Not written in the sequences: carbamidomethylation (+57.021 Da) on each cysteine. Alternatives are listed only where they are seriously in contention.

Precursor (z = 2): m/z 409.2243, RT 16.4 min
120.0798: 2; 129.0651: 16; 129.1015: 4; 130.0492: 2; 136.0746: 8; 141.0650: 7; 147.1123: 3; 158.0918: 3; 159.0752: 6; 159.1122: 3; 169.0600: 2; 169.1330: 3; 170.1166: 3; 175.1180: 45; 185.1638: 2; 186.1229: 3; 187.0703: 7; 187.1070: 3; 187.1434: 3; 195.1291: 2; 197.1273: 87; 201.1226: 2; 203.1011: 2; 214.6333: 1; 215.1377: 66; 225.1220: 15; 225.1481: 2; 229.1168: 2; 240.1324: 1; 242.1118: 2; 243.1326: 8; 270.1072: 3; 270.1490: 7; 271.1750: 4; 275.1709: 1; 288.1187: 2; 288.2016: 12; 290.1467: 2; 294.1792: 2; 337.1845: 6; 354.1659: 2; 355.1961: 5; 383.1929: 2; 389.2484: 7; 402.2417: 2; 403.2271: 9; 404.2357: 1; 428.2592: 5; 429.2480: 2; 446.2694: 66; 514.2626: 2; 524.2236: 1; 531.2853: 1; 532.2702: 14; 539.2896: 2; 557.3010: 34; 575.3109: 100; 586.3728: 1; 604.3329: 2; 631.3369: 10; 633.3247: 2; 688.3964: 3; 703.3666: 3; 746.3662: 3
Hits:
1. EIEGTIR - high
Modified residues: none
Calculated mass: 816.4341 Da
Mass error: -0.1 ppm
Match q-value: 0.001
Protein: DnaJ homolog subfamily C member 10 (dnj-27, Q9XWE1)
Stretches of unproven order: none
Identified fragments:
141.0650 int GT-H2O
158.0918 y1-NH3
159.0752 int GT
169.0600 int EG-H2O
175.1180 y1
187.0703 int EG
214.6333 y4-H2O(2+)
215.1377 a2
225.1220 b2-H2O
243.1326 b2
270.1072 int EGT-H2O
271.1750 y2-NH3
288.1187 int EGT
288.2016 y2
354.1659 b3-H2O
389.2484 y3
428.2592 y4-H2O
429.2480 y4-NH3
446.2694 y4
557.3010 y5-H2O
575.3109 y5
688.3964 y6

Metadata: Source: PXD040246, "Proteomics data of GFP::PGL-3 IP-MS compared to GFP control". Organism of origin: Caenorhabditis elegans. Recorded for this sample: material: embryos; treatment: heat stress (26 °C); extract: GFP-Trap immunoprecipitation. Enzyme: trypsin. The mass spectrometer used was Orbitrap Exploris 480, with HCD as the fragmentation method.